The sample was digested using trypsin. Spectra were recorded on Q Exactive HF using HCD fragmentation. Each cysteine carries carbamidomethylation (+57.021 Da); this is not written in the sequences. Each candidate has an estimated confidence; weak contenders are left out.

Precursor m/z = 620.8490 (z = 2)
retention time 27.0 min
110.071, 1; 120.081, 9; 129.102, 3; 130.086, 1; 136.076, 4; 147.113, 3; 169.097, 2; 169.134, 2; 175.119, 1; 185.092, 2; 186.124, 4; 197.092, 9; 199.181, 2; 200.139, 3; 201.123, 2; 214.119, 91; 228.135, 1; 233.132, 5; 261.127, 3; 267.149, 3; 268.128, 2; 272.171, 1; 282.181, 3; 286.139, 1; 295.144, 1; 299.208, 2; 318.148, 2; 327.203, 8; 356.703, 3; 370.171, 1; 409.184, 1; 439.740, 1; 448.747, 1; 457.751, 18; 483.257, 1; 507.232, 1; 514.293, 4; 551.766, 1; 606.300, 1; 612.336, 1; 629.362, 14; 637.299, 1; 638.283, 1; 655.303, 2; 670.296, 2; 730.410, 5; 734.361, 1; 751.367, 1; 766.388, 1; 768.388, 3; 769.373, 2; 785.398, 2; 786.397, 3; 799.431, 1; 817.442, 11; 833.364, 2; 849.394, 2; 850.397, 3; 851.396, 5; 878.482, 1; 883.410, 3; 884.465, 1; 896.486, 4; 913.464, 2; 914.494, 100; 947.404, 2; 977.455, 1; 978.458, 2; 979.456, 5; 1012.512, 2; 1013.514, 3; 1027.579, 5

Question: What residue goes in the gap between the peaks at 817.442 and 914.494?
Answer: The gap amounts to 97.052; the matching residue is proline (P) at residue mass 97.053.

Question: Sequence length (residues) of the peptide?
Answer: 12 residues long.

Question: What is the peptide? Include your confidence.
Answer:
  VNIPSTPSNALK [0.99]

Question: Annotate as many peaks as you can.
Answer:
y1-H2O 129.102
y1-NH3 130.086
y1 147.113
internal PS 185.092
a2 186.124
b2-NH3 197.092
internal NI-CO 200.139
b2 214.119
internal NI 228.135
internal PST-H2O 268.128
internal PST 286.139
a3 299.208
b3 327.203
y7-H2O++ 356.703
internal PSNA 370.171
y9-H2O++ 448.747
y9++ 457.751
internal PSNAL 483.257
y10++ 514.293
b6 612.336
y6 629.362
y7 730.410
y8-H2O 799.431
y8 817.442
y9-H2O 896.486
y9 914.494
y10 1027.579
Probably co-isolated: FFNYYANM[+15.9949]R (2+, m/z 621.27): y1 175.119, b2 295.144, b3 409.184, y4 507.232, y5 670.296, y6 833.364, y7 947.404